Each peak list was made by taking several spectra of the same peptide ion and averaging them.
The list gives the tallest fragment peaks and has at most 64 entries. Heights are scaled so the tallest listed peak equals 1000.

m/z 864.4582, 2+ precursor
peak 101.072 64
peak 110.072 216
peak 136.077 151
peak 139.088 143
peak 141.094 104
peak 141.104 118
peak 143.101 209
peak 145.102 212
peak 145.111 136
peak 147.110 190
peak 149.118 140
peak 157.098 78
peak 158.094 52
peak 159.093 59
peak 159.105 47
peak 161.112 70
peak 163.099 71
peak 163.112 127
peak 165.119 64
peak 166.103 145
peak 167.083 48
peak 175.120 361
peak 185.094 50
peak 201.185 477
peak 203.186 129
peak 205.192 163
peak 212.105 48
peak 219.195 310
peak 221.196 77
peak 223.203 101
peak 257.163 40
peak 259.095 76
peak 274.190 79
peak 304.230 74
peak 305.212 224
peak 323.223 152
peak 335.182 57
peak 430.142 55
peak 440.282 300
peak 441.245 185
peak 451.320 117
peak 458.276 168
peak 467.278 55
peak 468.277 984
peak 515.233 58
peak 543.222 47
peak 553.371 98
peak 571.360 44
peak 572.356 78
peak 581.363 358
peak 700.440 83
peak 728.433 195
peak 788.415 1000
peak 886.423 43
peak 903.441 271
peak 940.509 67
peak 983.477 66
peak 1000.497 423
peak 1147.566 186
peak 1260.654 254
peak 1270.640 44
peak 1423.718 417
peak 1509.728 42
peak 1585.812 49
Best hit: (+304.21)-YIFPN(+0.98)GC(+57.02)LPSVR
How sure: 99%
Also possible: none in contention
Modifications: an iTRAQ 8-plex tag on the N-terminus, deamidation on N5 and carbamidomethylation on C7
Monoisotopic mass: 1726.9019 Da
Backbone bonds with an ion: 9 of 11
Organism: Escherichia coli
Order not fixed by the main ion series: G6-C7, P9-S10
Ions assigned:
* 175.120 = y1+
* 274.190 = y2+
* 458.276 = y4+
* 571.360 = y5+
* 788.415 = y7+
* 903.441 = y8+
* 1000.497 = y9+
* 1147.566 = y10+
* 1260.654 = y11+
* 468.277 = b1+
* 581.363 = b2+
* 728.433 = b3+
* 940.509 = b5+
* 158.094 = y1-NH3+
* 257.163 = y2-NH3+
* 441.245 = y4-NH3+
* 886.423 = y8-NH3+
* 983.477 = y9-NH3+
* 440.282 = a1+
* 553.371 = a2+
* 700.440 = a3+
* 157.098 = PS-CO internal
* 167.083 = PS-H2O internal
* 185.094 = PS internal
* 430.142 = PN(+0.98)GC(+57.02) internal
* 543.222 = PN(+0.98)GC(+57.02)L internal
* 136.077 = imm. Y
* 305.212 = whole tag

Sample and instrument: Sampled organism(s): Escherichia coli. Which fragmentation method? HCD.